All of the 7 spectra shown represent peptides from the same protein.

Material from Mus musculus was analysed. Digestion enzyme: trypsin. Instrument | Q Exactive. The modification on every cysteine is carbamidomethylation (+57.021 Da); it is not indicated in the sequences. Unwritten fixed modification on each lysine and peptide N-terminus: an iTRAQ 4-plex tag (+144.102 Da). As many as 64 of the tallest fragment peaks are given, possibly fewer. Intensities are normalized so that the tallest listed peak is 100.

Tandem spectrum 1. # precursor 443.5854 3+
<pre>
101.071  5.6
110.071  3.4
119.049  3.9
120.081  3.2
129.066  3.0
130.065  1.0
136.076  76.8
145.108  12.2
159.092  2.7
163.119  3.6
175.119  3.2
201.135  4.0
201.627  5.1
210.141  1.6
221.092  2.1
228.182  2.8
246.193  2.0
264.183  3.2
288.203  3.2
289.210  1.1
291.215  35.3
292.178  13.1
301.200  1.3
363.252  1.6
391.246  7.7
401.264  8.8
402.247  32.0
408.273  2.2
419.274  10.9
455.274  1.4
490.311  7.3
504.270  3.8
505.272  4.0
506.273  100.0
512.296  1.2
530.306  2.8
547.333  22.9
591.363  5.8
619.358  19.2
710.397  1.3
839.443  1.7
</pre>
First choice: FVDLYGAQK, confident, 99%
Annotated peaks:
- 291.215: y1
- 419.274: y2
- 210.141: y2 2+
- 490.311: y3
- 547.333: y4
- 710.397: y5
- 292.178: b1
- 391.246: b2
- 506.273: b3
- 619.358: b4
- 839.443: b6
- 401.264: y2-H2O
- 402.247: y2-NH3
- 201.627: y2-NH3 2+
- 530.306: y4-NH3
- 264.183: a1
- 363.252: a2
- 591.363: a4
- 129.066: internal-GA
- 221.092: internal-YG
- 101.071: immonium Q
- 120.081: immonium F
- 136.076: immonium Y
- 145.108: tag ion

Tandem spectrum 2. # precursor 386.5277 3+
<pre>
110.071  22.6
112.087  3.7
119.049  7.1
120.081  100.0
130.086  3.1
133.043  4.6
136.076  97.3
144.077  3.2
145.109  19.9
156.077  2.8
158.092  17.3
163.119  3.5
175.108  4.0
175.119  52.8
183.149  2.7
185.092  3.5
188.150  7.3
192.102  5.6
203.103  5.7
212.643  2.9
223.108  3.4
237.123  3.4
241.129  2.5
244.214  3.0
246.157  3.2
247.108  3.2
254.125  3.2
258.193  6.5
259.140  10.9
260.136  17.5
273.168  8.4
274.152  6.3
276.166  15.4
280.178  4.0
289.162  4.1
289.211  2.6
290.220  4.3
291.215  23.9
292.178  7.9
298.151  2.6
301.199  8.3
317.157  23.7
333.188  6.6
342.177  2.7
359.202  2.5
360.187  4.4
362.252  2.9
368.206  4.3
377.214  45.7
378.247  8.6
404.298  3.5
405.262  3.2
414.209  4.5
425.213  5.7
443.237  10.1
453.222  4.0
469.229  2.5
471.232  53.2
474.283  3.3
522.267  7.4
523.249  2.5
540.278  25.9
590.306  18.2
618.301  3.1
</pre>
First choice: DGPGFYTTR, confident, 99%
Annotated peaks:
- 175.119: y1
- 276.166: y2
- 377.214: y3
- 540.278: y4
- 260.136: b1
- 317.157: b2
- 414.209: b3
- 471.232: b4
- 618.301: b5
- 158.092: y1-NH3
- 259.140: y2-NH3
- 359.202: y3-H2O
- 360.187: y3-NH3
- 522.267: y4-H2O
- 523.249: y4-NH3
- 453.222: b4-H2O
- 289.162: a2
- 443.237: a4
- 590.306: a5
- 175.108: internal-TT-CO
- 185.092: internal-TT-H2O
- 203.103: internal-TT
- 112.087: immonium R-NH3
- 120.081: immonium F
- 136.076: immonium Y
- 145.109: tag ion

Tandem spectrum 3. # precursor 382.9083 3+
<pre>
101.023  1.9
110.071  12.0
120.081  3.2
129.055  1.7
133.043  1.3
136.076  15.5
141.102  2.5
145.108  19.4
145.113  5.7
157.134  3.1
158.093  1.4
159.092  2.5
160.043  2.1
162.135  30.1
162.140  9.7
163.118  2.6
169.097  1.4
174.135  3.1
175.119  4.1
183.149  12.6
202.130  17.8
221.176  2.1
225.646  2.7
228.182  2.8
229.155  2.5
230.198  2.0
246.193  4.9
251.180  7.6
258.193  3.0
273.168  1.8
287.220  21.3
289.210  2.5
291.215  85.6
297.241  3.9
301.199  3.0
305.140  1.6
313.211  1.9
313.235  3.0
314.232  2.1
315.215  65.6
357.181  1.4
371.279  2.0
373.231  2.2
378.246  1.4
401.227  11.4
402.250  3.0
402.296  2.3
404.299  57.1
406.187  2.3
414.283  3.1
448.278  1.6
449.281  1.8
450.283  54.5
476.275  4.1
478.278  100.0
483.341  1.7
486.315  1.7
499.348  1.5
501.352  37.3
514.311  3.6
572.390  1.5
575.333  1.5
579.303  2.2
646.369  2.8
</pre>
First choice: GLYPAPLK, confident, 99%
Annotated peaks:
- 291.215: y1
- 404.299: y2
- 501.352: y3
- 251.180: y3 2+
- 572.390: y4
- 202.130: b1
- 315.215: b2
- 478.278: b3
- 575.333: b4
- 646.369: b5
- 483.341: y3-H2O
- 174.135: a1
- 287.220: a2
- 450.283: a3
- 141.102: internal-PA-CO
- 169.097: internal-PA
- 136.076: immonium Y
- 145.108: tag ion

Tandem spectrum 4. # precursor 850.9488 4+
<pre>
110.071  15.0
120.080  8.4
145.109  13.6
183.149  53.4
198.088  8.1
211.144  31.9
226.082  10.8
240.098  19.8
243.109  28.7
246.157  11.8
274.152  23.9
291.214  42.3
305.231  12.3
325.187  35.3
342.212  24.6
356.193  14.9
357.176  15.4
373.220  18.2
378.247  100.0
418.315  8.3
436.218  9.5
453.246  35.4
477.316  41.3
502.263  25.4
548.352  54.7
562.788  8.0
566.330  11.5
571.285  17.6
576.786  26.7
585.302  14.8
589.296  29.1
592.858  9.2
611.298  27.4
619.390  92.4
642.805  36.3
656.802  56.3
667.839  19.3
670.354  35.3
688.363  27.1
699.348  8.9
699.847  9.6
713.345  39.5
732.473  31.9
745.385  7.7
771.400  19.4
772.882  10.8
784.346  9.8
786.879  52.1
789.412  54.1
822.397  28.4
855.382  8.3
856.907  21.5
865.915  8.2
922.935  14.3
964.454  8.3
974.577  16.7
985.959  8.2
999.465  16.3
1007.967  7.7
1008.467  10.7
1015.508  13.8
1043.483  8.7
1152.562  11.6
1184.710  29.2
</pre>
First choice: EVESVTPEHCIFASNTSALPINQIAAVSK, confident, 99%
Annotated peaks:
- 291.214: y1
- 378.247: y2
- 477.316: y3
- 548.352: y4
- 619.390: y5
- 732.473: y6
- 974.577: y8
- 1184.710: y10
- 592.858: y10 2+
- 274.152: b1
- 373.220: b2
- 502.263: b3
- 589.296: b4
- 688.363: b5
- 789.412: b6
- 1015.508: b8
- 1152.562: b9
- 576.786: b9 2+
- 656.802: b10 2+
- 713.345: b11 2+
- 786.879: b12 2+
- 822.397: b13 2+
- 865.915: b14 2+
- 922.935: b15 2+
- 571.285: b4-H2O
- 670.354: b5-H2O
- 771.400: b6-H2O
- 856.907: b14-H2O 2+
- 964.454: b16-H2O 2+
- 1007.967: b17-H2O 2+
- 1008.467: b17-NH3 2+
- 1043.483: b18-H2O 2+
- 246.157: a1
- 183.149: internal-LP-CO
- 211.144: internal-LP
- 243.109: internal-NQ
- 325.187: internal-PIN
- 356.193: internal-INQ
- 453.246: internal-PINQ
- 566.330: internal-PINQI
- 784.346: internal-PEHCIF
- 110.071: immonium H
- 120.080: immonium F
- 145.109: tag ion

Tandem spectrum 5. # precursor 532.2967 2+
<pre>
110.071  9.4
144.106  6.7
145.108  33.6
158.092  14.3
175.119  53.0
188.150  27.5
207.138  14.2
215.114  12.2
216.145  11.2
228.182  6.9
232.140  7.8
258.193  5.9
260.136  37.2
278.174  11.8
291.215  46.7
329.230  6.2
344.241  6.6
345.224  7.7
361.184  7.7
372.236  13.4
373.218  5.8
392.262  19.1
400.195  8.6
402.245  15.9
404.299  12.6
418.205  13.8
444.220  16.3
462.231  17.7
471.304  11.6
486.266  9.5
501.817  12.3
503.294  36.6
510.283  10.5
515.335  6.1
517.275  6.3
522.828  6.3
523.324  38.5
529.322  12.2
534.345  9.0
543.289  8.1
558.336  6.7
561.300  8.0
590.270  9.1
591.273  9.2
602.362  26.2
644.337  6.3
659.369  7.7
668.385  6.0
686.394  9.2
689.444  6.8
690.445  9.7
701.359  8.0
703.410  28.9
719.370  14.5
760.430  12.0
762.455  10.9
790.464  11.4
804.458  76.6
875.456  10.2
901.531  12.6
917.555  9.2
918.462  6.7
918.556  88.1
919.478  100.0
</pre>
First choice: DTTVTGLGR, confident, 99%
Annotated peaks:
- 175.119: y1
- 232.140: y2
- 345.224: y3
- 402.245: y4
- 503.294: y5
- 602.362: y6
- 703.410: y7
- 804.458: y8
- 260.136: b1
- 361.184: b2
- 462.231: b3
- 561.300: b4
- 719.370: b6
- 158.092: y1-NH3
- 215.114: y2-NH3
- 486.266: y5-NH3
- 444.220: b3-H2O
- 543.289: b4-H2O
- 644.337: b5-H2O
- 701.359: b6-H2O
- 145.108: tag ion

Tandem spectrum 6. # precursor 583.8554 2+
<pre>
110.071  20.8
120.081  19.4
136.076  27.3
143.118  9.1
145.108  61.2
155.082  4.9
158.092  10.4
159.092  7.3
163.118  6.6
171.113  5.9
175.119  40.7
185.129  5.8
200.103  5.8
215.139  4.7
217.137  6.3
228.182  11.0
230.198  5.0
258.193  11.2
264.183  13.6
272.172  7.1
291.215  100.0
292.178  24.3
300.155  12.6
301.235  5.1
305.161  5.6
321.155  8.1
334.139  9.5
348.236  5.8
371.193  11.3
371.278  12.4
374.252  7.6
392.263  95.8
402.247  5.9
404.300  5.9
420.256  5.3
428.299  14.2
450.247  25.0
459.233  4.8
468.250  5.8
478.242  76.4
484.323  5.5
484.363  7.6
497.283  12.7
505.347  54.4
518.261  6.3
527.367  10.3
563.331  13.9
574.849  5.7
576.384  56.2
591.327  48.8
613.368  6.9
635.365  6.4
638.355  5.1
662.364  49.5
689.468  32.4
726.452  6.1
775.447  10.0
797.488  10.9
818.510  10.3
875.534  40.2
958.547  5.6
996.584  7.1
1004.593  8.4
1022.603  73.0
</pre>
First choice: FGELALTK, confident, 99%
Annotated peaks:
- 291.215: y1
- 392.263: y2
- 505.347: y3
- 576.384: y4
- 689.468: y5
- 818.510: y6
- 875.534: y7
- 292.178: b1
- 478.242: b3
- 591.327: b4
- 662.364: b5
- 775.447: b6
- 374.252: y2-H2O
- 264.183: a1
- 450.247: a3
- 563.331: a4
- 574.849: p-H2O 2+
- 185.129: internal-LA
- 215.139: internal-LT
- 300.155: internal-GEL
- 371.193: internal-GELA
- 120.081: immonium F
- 145.108: tag ion

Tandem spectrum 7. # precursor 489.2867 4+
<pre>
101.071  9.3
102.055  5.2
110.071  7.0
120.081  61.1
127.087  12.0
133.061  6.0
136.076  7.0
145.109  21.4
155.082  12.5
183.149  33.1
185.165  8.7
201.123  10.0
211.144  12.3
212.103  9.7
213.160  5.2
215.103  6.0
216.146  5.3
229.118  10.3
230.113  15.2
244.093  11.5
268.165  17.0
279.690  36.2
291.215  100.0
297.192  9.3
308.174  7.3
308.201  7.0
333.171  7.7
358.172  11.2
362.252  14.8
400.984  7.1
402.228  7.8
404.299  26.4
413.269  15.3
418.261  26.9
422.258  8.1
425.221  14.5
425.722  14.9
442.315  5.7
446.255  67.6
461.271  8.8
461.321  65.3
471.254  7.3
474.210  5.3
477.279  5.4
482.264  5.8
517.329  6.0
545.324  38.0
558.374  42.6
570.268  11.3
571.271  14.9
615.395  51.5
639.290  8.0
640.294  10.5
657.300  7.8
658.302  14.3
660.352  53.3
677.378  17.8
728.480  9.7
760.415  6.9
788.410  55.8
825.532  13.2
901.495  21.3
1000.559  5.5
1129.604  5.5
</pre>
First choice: MGLVDQLVEPLGPGIK, confident, 99%
Annotated peaks:
- 291.215: y1
- 404.299: y2
- 461.321: y3
- 558.374: y4
- 279.690: y4 2+
- 615.395: y5
- 308.201: y5 2+
- 728.480: y6
- 825.532: y7
- 413.269: y7 2+
- 333.171: b2
- 446.255: b3
- 545.324: b4
- 660.352: b5
- 788.410: b6
- 901.495: b7
- 1000.559: b8
- 1129.604: b9
- 418.261: a3
- 517.329: a4
- 760.415: a6
- 127.087: internal-GP-CO
- 155.082: internal-GP
- 183.149: internal-PL-CO
- 185.165: internal-LV-CO
- 201.123: internal-VE-CO
- 211.144: internal-PL
- 212.103: internal-GPG
- 213.160: internal-LV
- 215.103: internal-VD
- 229.118: internal-VE
- 244.093: internal-DQ
- 268.165: internal-PLG
- 101.071: immonium Q
- 102.055: immonium E
- 145.109: tag ion

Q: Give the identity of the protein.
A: Trifunctional enzyme subunit alpha, mitochondrial (Hadha, Q8BMS1).

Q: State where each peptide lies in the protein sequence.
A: MGLVDQLVEPLGPGIK (215-230), GLYPAPLK (296-303), FGELALTK (327-334), DTTVTGLGR (391-399), EVESVTPEHCIFASNTSALPINQIAAVSK (461-489), DGPGFYTTR (541-549), FVDLYGAQK (720-728).

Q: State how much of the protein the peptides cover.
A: Residue count: 88 covered of 763 total (12%).